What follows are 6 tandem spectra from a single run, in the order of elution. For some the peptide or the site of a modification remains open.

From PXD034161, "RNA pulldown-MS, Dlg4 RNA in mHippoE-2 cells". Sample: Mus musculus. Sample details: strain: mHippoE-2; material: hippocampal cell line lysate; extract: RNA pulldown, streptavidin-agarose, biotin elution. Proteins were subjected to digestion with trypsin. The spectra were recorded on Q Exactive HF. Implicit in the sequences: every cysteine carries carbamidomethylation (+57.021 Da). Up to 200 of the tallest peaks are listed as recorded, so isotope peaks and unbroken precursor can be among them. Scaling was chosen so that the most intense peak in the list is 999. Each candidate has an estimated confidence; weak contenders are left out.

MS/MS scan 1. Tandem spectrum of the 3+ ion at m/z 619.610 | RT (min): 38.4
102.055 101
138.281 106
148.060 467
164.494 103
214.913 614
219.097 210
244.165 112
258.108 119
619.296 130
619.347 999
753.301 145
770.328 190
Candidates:
1. AGEAPTENPAPATEQSSAE, probability 60%
Peak annotations: y1+ (148.060); y2+ (219.097); b8+ (770.328); b8-NH3+ (753.301); b3+ (258.108); imm E (102.055)

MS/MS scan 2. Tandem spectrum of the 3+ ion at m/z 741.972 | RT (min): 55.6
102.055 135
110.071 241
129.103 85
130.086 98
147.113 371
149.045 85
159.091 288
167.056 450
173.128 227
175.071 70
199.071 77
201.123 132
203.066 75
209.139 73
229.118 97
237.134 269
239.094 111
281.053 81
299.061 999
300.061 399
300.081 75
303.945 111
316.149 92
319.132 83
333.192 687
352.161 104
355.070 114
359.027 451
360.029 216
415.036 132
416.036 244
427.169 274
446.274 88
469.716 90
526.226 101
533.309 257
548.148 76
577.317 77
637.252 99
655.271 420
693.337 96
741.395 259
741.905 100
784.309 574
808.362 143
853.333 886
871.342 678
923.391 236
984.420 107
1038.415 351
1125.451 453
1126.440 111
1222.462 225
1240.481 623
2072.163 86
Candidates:
1. HVDSSEESLDSDDDCSLWK, probability 99%
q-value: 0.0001
Peak annotations: b8-H2O+ (853.333); y2+ (333.192); b8+ (871.342); y10+ (1240.481); b7+ (784.309); y9+ (1125.451); b6+ (655.271); y1+ (147.113); y8+ (1038.415); imm W (159.091); b8-H2O++ (427.169); b2+ (237.134); y4+ (533.309); imm H (110.071); y7+ (923.391); SL-CO internal (173.128); y10-H2O+ (1222.462); y6+ (808.362); imm E (102.055); SL internal (201.123); b9+ (984.420); b3+ (352.161); b5+ (526.226); b6-H2O+ (637.252); y1-NH3+ (130.086); LD internal (229.118); y5+ (693.337); SLD internal (316.149); y3+ (446.274); y1-H2O+ (129.103); b6-H2O++ (319.132); DS internal (203.066); a2+ (209.139); SS internal (175.071)

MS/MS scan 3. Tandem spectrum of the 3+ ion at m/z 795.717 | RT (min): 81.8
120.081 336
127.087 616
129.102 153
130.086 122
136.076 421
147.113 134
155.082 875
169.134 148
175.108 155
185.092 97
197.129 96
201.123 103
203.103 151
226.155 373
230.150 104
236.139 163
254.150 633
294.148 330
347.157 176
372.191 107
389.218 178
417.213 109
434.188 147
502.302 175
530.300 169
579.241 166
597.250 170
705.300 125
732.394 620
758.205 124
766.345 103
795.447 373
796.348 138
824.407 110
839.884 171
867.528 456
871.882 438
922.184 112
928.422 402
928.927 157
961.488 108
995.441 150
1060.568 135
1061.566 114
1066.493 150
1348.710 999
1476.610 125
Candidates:
1. GPVYLLFSVNGSGHFCGVAEM[Oxidation]K, probability 90%
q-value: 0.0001
Peak annotations: b2+ (155.082); b3+ (254.150); a2+ (127.087); y16++ (871.882); imm Y (136.076); y17++ (928.422); a3+ (226.155); imm F (120.081); y2+ (294.148); a4+ (389.218); a5+ (502.302); y16-CH4SO++ (839.884); b5+ (530.300); b3-H2O+ (236.139); y17++ 13C (928.927); y1-H2O+ (129.102); y19++ (1066.493); PV-CO internal (169.134); y1+ (147.113); y13++ (705.300); y1-NH3+ (130.086); b4+ (417.213); y2-CH4SO+ (230.150); PV internal (197.129)

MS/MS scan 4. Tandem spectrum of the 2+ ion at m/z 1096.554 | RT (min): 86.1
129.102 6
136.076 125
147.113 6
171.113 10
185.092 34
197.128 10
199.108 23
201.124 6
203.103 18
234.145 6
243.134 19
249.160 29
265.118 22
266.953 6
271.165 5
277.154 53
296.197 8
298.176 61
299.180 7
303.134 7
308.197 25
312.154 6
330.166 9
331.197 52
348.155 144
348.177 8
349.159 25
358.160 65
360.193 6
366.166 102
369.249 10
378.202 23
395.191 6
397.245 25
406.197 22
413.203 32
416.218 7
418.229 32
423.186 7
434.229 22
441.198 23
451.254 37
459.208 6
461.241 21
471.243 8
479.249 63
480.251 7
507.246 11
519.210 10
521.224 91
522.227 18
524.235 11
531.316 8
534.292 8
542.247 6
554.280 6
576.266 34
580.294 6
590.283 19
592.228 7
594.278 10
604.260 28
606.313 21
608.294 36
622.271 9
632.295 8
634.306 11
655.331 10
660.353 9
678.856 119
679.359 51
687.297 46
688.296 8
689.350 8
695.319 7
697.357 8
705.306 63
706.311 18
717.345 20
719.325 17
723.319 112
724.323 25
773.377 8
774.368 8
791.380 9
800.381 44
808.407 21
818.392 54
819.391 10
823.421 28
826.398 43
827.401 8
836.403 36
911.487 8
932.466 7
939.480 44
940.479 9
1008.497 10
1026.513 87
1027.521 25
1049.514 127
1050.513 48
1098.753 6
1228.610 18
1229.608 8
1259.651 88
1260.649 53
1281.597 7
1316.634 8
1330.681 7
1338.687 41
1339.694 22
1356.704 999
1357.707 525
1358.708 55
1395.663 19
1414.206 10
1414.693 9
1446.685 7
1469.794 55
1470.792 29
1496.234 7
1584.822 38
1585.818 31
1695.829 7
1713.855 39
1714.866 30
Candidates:
1. TTYLEDLPPLPEYELSPSK, probability 99%
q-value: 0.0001
Peak annotations: y12+ (1356.704); y12+ 13C (1357.707); b3-H2O+ (348.155); y9+ (1049.514); imm Y (136.076); y12++ (678.856); b6+ (723.319); b3+ (366.166); YLED internal (521.224); y11+ (1259.651); LED internal (358.160); b6-H2O+ (705.306); b4+ (479.249); LSP internal (298.176); y13+ (1469.794); y12+ 13C2 (1358.708); b7-H2O+ (818.392); YL internal (277.154); y11+ 13C (1260.649); y3+ (331.197); y12++ 13C (679.359); y9+ 13C (1050.513); y12-H2O+ (1338.687); y15+ (1713.855); y14+ (1584.822); a4+ (451.254); b7+ (836.403); b5+ (608.294); b2-H2O+ (185.092); y4+ (418.229); y14+ 13C (1585.818); y15+ 13C (1714.866); YL-CO internal (249.160); y13+ 13C (1470.792); y7+ (823.421); b6+ 13C (724.323); b3-H2O+ 13C (349.159); LPP internal (308.197); TYL internal (378.202); y12-H2O+ 13C (1339.694); TY internal (265.118); YLE internal (406.197); b4-H2O+ (461.241); a7+ (808.407); b5-H2O+ (590.283); LE internal (243.134); b2+ (203.103); b6-H2O+ 13C (706.311); YLED internal 13C (522.227); PEYELS internal (719.325); TYLE internal (507.246); PEYE internal (519.210); b7-H2O+ 13C (819.391); ELS internal (330.166); y6+ (660.353); LEDL internal (471.243); y5+ (531.316); PPLPEY internal (697.357); PPLPE internal (534.292); PEYEL internal (632.295); LSP internal 13C (299.180); b4+ 13C (480.251); a6+ (695.319); TYL-H2O internal (360.193); ELS-H2O internal (312.154); y1-H2O+ (129.102); LS internal (201.124); a5+ (580.294); y2+ (234.145); y1+ (147.113)

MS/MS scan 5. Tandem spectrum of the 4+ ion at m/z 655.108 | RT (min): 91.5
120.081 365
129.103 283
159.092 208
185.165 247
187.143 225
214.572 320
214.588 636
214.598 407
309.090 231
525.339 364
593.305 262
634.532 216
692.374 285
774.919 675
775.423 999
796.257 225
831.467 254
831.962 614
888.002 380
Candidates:
1. GSEIEDLVLLDEEARPVNLPPALK, probability 60%
Peak annotations: y14++ 13C (775.423); y14++ (774.919); y16++ (888.002); y5+ (525.339); y1-H2O+ (129.103); y15++ (831.467)

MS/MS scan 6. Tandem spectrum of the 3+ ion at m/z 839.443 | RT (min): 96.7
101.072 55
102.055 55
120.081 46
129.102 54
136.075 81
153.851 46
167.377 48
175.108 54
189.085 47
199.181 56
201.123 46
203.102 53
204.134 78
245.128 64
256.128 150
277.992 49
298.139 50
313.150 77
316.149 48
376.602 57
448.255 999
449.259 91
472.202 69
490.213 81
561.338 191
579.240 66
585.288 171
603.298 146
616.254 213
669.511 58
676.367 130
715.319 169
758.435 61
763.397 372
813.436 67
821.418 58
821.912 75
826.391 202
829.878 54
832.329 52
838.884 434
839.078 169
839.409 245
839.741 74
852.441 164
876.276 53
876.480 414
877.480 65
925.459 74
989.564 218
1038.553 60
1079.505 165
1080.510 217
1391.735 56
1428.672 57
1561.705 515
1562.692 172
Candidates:
1. SSVTDLPLPSQSTDVIISDIPFGK, probability 99%
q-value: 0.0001
Peak annotations: y4+ (448.255); y8+ (876.480); y7+ (763.397); y9+ (989.564); PSQSTD internal (616.254); y5+ (561.338); b6-H2O+ (585.288); y16++ (852.441); b3-H2O+ (256.128); b6+ (603.298); y6+ (676.367); y4+ 13C (449.259); b5+ (490.213); y2+ (204.134); PSQ internal (313.150); b5-H2O+ (472.202); b8+ (813.436); y8+ 13C (877.480); PF internal (245.128); b14+ (1428.672); y13+ (1391.735); imm Q (101.072); y1-H2O+ (129.102); VTD-H2O internal (298.139); VTD internal (316.149); ST internal (189.085); VT internal (201.123); imm F (120.081)